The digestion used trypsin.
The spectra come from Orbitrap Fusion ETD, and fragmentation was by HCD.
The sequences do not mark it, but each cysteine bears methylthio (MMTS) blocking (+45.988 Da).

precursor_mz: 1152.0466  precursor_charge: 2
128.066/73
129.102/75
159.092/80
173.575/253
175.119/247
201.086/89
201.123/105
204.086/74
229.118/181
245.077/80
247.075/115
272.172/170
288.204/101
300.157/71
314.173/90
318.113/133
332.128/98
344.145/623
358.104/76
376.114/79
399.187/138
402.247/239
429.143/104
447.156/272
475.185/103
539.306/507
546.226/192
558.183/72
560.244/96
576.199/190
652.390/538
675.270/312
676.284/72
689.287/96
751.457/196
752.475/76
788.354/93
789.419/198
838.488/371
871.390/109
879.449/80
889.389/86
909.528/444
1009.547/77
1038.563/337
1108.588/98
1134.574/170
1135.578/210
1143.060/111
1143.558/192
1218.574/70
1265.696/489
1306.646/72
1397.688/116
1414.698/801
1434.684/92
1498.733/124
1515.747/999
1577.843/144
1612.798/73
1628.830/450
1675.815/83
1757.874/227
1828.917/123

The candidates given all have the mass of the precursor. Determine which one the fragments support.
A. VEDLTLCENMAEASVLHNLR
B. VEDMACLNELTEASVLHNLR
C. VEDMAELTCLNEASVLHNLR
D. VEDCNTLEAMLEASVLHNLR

Answer: C (VEDMAELTCLNEASVLHNLR). Totals of matched b and y ions: 11 for A, 16 for B, 23 for C and 11 for D.

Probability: 0.99
Peak annotations: 175.119 is y(1) | 201.086 is int AE | 201.123 is a(2) | 229.118 is b(2) | 245.077 is int ED | 247.075 is int DM | 288.204 is y(2) | 314.173 is int AEL | 318.113 is int DMA | 332.128 is int MAE | 344.145 is b(3) | 402.247 is y(3) | 447.156 is int EDMA | 475.185 is b(4) | 539.306 is y(4) | 546.226 is b(5) | 652.390 is y(5) | 675.270 is b(6) | 751.457 is y(6) | 788.354 is b(7) | 838.488 is y(7) | 871.390 is b(8)-H2O | 879.449 is y(15) 2+ | 889.389 is b(8) | 909.528 is y(8) | 1038.563 is y(9) | 1135.578 is y(10)-NH3 | 1265.696 is y(11) | 1397.688 is y(12)-NH3 | 1414.698 is y(12) | 1498.733 is y(13)-NH3 | 1515.747 is y(13) | 1628.830 is y(14) | 1757.874 is y(15) | 1828.917 is y(16)